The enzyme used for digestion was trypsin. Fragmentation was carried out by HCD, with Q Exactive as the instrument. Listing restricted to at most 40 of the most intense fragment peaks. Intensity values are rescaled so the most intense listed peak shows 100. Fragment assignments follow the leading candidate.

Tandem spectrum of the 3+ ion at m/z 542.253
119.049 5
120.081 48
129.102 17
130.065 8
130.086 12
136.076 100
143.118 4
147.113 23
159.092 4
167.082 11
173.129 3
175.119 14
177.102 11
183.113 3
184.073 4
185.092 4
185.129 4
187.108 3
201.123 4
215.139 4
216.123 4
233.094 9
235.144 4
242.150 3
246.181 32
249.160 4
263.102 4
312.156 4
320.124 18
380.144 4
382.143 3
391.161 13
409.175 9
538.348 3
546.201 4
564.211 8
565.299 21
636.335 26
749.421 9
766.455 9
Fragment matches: 147.113 y_1 +K | 246.181 y_2 +V | 565.299 y_5 +GFD | 636.335 y_6 +A | 749.421 y_7 +L | 129.102 y_1-H2O | 130.086 y_1-NH3 | 564.211 b_5-H2O | 233.094 a_2 | 185.129 internal-LA | 242.150 internal-LAG | 263.102 internal-FD | 320.124 internal-GFD | 382.143 internal-YSM | 391.161 internal-AGFD | 120.081 imm. F | 136.076 imm. Y
Leading candidate: EMAYSMYLAGFDVK
Estimated confidence: probable
Elemental formula: C74H109N15O22S2 | Theoretical neutral mass: 1623.7313 Da | Share of listed intensity explained: 74% | Cleavages seen: 5 of 13 | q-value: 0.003 | Neutral mass: 1623.737 Da | Residues the ladder does not order: E1-Y7, G10-D12